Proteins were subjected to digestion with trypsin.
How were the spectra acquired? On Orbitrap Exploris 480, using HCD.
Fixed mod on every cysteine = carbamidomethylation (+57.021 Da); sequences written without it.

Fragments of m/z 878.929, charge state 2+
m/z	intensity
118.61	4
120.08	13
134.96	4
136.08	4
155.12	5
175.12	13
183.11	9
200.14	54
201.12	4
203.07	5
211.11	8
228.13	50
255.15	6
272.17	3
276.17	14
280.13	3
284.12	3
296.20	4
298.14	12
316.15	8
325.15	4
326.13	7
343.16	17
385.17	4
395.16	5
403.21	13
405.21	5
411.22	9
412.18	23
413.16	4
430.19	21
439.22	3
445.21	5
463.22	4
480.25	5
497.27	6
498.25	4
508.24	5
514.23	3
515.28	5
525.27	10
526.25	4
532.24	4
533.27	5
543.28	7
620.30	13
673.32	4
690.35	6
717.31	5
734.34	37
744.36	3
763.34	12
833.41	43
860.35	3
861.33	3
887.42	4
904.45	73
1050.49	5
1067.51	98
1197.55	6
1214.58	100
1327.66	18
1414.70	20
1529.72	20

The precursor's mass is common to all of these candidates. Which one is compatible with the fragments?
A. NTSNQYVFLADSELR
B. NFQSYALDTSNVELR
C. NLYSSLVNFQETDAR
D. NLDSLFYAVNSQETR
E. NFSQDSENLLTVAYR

Candidate D, NLDSLFYAVNSQETR. Matched b and y ions per candidate: 3 for A, 1 for B, 3 for C, 18 for D and 1 for E.

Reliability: firm, 99%
Fragment assignments: 1214.58 -> y10; 1067.51 -> y9; 904.45 -> y8; 200.14 -> a2; 228.13 -> b2; 833.41 -> y7; 734.34 -> y6; 412.18 -> b4-H2O; 430.19 -> b4; 1529.72 -> y13; 1414.70 -> y12; 1327.66 -> y11; 343.16 -> b3; 276.17 -> y2; 620.30 -> y5; 175.12 -> y1; 120.08 -> Imm-F; 298.14 -> int LDS-H2O; 525.27 -> b5-H2O; 183.11 -> int SL-H2O; 316.15 -> int LDS; 211.11 -> b2-NH3; 326.13 -> b3-NH3; 543.28 -> b5; 1197.55 -> y10-NH3; 690.35 -> b6; 515.28 -> a5; 717.31 -> y6-NH3; 405.21 -> y3; 1050.49 -> y9-NH3; 533.27 -> y4; 203.07 -> int DS; 463.22 -> int DSLF; 136.08 -> Imm-Y; 325.15 -> b3-H2O; 201.12 -> int SL; 673.32 -> b6-NH3; 887.42 -> y8-NH3; 526.25 -> b5-NH3